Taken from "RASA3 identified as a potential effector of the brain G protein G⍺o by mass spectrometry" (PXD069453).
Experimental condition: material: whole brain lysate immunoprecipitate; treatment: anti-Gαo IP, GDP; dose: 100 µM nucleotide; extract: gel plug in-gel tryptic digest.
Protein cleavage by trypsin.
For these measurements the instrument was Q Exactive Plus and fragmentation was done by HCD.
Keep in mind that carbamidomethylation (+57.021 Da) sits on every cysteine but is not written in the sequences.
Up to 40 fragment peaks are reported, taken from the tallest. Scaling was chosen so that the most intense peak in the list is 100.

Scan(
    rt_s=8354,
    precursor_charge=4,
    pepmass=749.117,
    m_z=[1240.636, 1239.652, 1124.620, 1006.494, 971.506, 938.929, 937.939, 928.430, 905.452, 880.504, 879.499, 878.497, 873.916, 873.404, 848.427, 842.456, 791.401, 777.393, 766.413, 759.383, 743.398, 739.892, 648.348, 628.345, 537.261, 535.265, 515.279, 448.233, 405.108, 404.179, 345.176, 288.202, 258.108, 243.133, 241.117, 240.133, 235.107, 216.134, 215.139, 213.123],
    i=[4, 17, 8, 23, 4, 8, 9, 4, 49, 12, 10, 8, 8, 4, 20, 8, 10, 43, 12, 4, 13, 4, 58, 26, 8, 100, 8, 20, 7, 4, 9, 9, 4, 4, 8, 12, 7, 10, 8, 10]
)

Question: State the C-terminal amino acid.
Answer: R = arginine.

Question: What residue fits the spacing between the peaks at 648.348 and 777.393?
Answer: A gap of 129.045 fits glutamate (E), residue mass 129.043.

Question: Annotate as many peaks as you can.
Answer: 288.20 = y2+ +LR; 448.23 = y3+ +C; 535.27 = y4+ +S; 648.35 = y5+ +I; 777.39 = y6+ +E; 848.43 = y7+ +A; 905.45 = y8+ +G; 1006.49 = y9+ +T; 216.13 = b2+ +SK; 345.18 = b3+ +E; 515.28 = b5+ +GL; 743.40 = b7+ +LD; 842.46 = b8+ +V; 971.51 = b9+ +E; 873.40 = b15++; 937.94 = b16++ +E; 759.38 = y6-H2O+; 938.93 = y16-H2O++; 215.14 = LT internal; 243.13 = LE internal; 258.11 = GAE internal; 405.11 = CED internal

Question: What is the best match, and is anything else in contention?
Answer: SKEGLLDVEKLECEDELTGAEISCLR
Assignment confidence: 99%

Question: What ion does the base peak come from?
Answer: For m/z 535.265, the assignment is y4+: the last 4 residues (SCLR), charge 1+.

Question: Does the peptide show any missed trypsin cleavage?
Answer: The enzyme failed to cut after K2 and K10, giving a count of 2.

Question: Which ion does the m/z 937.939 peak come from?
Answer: The ion b16++ gives the peak at m/z 937.939; it corresponds to the first 16 residues (SKEGLLDVEKLECEDE), charge 2+.